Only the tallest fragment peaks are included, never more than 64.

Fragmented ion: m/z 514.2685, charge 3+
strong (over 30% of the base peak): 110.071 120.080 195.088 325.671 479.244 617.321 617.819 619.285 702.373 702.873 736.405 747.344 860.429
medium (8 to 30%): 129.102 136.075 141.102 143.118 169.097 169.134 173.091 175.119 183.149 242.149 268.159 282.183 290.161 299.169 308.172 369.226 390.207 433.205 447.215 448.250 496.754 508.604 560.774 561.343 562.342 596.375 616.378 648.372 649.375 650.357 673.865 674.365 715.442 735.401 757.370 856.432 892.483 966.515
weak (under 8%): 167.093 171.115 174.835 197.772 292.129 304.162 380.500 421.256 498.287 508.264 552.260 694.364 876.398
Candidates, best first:
#1 HGILQVAGDDRFGR | 99%
Backbone bonds with an ion: 9 of 13; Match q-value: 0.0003; Protein: Rho GTPase-activating protein 8 (ARHGAP8, P85298); Taxon: Homo sapiens; Precursor neutral mass: 1539.784 Da; Stretches of unproven order: A7-D9, R11-G13
Assigned peaks: 175.119 is y1, 268.159 is y4++, 325.671 is y5++, 447.215 is y8++, 496.754 is y9++, 560.774 is y10++, 617.321 is y11++, 673.865 is y12++, 702.373 is y13++, 195.088 is b2, 308.172 is b3, 421.256 is b4, 747.344 is y6-H2O, 876.398 is y8-NH3, 552.260 is y10-NH3++, 290.161 is b3-H2O, 167.093 is a2, 508.264 is precursor-H2O+++, 242.149 is internal LQ, 299.169 is internal QVA, 110.071 is H immonium, 120.080 is F immonium, 617.819 is y11++ isotope

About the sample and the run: Sample species: Homo sapiens. Experimental condition: strain: HEK293T; material: cell lysate immunoprecipitate; genotype: Flag-DCLK1 overexpression; extract: co-immunoprecipitation. Cleavage enzyme: trypsin. Data were collected with HCD fragmentation on Q Exactive Plus.